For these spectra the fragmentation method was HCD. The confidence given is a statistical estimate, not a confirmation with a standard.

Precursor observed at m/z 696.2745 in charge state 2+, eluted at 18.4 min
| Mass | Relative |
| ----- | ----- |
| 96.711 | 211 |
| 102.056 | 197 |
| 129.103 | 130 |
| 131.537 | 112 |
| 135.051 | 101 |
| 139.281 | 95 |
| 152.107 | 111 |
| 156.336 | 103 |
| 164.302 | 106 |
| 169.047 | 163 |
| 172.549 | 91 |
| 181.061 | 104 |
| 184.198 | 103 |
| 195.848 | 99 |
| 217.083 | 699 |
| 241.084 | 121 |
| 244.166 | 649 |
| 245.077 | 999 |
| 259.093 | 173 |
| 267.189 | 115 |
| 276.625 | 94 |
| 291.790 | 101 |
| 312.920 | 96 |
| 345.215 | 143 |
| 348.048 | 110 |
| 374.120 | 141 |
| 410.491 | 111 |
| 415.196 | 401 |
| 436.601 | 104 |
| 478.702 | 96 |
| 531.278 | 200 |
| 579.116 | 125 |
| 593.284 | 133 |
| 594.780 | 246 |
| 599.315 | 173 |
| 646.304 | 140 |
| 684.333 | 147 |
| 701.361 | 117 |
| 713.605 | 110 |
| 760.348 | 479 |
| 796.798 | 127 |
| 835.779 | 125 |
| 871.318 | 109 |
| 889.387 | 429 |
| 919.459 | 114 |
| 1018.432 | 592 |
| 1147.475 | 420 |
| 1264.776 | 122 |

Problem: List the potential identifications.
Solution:
* DEEEENDGETPK | 99%

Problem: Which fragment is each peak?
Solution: 244.166 (y2), 345.215 (y3), 531.278 (y5), 646.304 (y6), 760.348 (y7), 889.387 (y8), 1018.432 (y9), 1147.475 (y10), 245.077 (b2), 374.120 (b3), 129.103 (y1-H2O), 217.083 (a2), 241.084 (int EE-H2O), 259.093 (int EE), 102.056 (E immonium)

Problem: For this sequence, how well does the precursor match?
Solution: Calculated m/z: 696.2759; error: -2.0 ppm.

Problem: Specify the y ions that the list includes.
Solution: y2, y3, y5, y6, y7, y8, y9 and y10.

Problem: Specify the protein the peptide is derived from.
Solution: Translocation protein SEC62 (SEC62, Q99442), residues 382 to 393.